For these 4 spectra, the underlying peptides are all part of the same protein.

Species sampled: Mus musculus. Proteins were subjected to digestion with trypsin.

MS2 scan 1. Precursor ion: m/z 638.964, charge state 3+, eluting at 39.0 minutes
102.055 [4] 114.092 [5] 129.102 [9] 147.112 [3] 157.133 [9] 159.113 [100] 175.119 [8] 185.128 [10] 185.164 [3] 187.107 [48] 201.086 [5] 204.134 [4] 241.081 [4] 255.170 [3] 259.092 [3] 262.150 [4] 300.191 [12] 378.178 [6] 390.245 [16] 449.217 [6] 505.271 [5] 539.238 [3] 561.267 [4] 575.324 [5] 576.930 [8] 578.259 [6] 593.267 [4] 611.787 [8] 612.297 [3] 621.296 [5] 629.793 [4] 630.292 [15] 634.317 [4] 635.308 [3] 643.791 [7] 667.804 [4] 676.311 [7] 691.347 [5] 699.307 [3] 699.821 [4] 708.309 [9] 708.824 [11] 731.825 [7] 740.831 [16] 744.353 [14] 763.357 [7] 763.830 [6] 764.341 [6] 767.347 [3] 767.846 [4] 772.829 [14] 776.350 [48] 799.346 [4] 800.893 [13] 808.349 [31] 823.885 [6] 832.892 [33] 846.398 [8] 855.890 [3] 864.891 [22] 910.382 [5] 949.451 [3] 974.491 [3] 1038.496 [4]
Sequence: SVIAEETM(+15.99)KM(+15.99)EEDKSR
Estimated confidence: 0.99
Matched peaks:
- 102.055: immonium E
- 157.133: internal IA-CO
- 159.113: a(2)+
- 175.119: y(1)+
- 185.128: internal IA
- 187.107: b(2)+
- 201.086: internal AE
- 241.081: internal EE-H2O
- 259.092: internal EE
- 262.150: y(2)+
- 300.191: b(3)+
- 390.245: y(3)+
- 505.271: y(4)+
- 539.238: y(13)+++
- 561.267: y(9)-CH4SO++
- 576.930: y(14)+++
- 593.267: y(9)++
- 611.787: y(10)-CH4SO++
- 634.317: y(5)+
- 643.791: y(10)++
- 676.311: y(11)-CH4SO++
- 699.307: y(11)-H2O++
- 708.309: y(11)++
- 740.831: y(12)-CH4SO++
- 763.357: y(6)+
- 763.830: y(12)-H2O++
- 772.829: y(12)++
- 776.350: y(13)-CH4SO++
- 799.346: y(13)-H2O++
- 808.349: y(13)++
- 832.892: y(14)-CH4SO++
- 846.398: y(7)-CH4SO+
- 855.890: y(14)-H2O++
- 864.891: y(14)++
- 910.382: y(7)+
- 974.491: y(8)-CH4SO+
- 1038.496: y(8)+

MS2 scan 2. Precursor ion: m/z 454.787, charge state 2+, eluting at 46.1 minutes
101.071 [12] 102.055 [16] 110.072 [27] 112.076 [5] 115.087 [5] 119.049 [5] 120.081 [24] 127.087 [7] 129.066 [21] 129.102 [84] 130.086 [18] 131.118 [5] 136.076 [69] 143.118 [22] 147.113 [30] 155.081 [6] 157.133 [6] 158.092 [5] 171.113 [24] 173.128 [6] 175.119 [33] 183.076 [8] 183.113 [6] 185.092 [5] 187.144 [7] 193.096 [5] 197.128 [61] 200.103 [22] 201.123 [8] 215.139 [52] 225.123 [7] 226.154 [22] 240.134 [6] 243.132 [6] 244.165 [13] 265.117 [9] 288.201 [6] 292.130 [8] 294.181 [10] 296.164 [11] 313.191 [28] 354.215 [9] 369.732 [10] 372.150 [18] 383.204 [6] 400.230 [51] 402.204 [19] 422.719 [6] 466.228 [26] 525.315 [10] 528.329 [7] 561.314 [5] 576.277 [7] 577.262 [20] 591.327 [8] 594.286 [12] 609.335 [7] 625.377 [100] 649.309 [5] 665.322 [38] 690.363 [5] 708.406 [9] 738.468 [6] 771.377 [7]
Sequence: GLLPKPGAR
Estimated confidence: 0.99
Matched peaks:
- 143.118: a(2)+
- 158.092: y(1)-NH3+
- 171.113: b(2)+
- 175.119: y(1)+
- 313.191: y(6)++
- 354.215: internal KPGA
- 369.732: y(7)++
- 383.204: y(4)-NH3+
- 400.230: y(4)+
- 528.329: y(5)+
- 625.377: y(6)+
- 738.468: y(7)+

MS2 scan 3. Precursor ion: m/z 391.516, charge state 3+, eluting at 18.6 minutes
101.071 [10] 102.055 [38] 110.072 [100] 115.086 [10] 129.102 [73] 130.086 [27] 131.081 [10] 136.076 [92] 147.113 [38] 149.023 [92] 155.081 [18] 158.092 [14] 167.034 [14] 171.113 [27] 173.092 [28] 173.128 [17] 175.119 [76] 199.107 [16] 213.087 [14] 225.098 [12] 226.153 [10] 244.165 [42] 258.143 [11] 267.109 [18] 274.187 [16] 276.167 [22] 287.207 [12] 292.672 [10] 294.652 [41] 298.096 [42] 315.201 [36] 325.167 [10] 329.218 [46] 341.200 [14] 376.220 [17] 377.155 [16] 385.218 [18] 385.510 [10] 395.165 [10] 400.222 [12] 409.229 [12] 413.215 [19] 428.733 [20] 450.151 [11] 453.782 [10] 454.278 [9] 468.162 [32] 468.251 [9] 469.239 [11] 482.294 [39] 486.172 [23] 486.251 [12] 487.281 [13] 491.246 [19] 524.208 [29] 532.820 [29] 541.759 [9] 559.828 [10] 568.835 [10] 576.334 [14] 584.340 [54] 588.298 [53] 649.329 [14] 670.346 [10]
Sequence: C(+57.02)HSTVPDTQK
Estimated confidence: 0.99
Matched peaks:
- 101.071: immonium Q
- 110.072: immonium H
- 129.102: y(1)-H2O+
- 130.086: y(1)-NH3+
- 147.113: y(1)+
- 258.143: y(2)-NH3+
- 294.652: y(5)++
- 298.096: b(2)+
- 376.220: y(3)+
- 385.510: precursor-H2O+++
- 468.162: b(4)-H2O+
- 486.172: b(4)+
- 491.246: y(4)+
- 588.298: y(5)+
- 670.346: y(6)-NH3+

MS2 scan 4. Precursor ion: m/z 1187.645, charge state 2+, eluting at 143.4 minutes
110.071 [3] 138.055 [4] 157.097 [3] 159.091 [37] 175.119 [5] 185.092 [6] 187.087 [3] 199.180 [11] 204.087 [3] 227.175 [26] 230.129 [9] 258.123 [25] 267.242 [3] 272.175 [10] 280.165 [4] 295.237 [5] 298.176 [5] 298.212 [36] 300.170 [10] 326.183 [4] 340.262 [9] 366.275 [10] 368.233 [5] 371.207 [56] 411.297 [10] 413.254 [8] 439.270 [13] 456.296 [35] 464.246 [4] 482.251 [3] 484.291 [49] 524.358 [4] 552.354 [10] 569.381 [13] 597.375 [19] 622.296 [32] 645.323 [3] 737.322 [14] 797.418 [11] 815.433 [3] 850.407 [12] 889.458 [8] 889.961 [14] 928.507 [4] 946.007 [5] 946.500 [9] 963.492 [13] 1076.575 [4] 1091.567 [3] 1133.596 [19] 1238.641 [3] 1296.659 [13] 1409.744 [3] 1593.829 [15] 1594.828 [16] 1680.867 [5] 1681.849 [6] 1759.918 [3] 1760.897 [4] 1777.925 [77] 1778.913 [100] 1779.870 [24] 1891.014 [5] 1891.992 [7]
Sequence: LLAWLPSPSLYGLLIDSSC(+57.02)IR
Estimated confidence: 0.99
Matched peaks:
- 157.097: internal PS-CO
- 159.091: immonium W
- 175.119: y(1)+
- 185.092: internal PS
- 199.180: a(2)+
- 227.175: b(2)+
- 230.129: internal AW-CO
- 258.123: internal AW
- 272.175: internal WL-CO
- 280.165: internal LPS-H2O
- 298.176: internal LPS
- 298.212: b(3)+
- 300.170: internal WL
- 340.262: internal LLI
- 371.207: internal LAW
- 456.296: a(4)+
- 484.291: b(4)+
- 569.381: a(5)+
- 597.375: b(5)+
- 622.296: y(5)+
- 645.323: internal PSPSLY
- 737.322: y(6)+
- 797.418: y(14)++
- 850.407: y(7)+
- 889.458: y(16)++
- 889.961: y(16)++ M+1
- 946.007: y(17)++
- 963.492: y(8)+
- 1076.575: y(9)+
- 1133.596: y(10)+
- 1296.659: y(11)+
- 1409.744: y(12)+
- 1593.829: y(14)+
- 1594.828: y(14)+ M+1
- 1680.867: y(15)+
- 1760.897: y(16)-NH3+
- 1777.925: y(16)+

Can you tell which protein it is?
Solute carrier organic anion transporter family member 2A1 (Slco2a1, Q9EPT5).

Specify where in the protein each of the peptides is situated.
GLLPKPGAR (2-10), CHSTVPDTQK (155-164), SVIAEETMKMEEDKSR (289-304), LLAWLPSPSLYGLLIDSSCIR (561-581).

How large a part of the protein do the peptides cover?
9% of the sequence (56 out of 643 residues).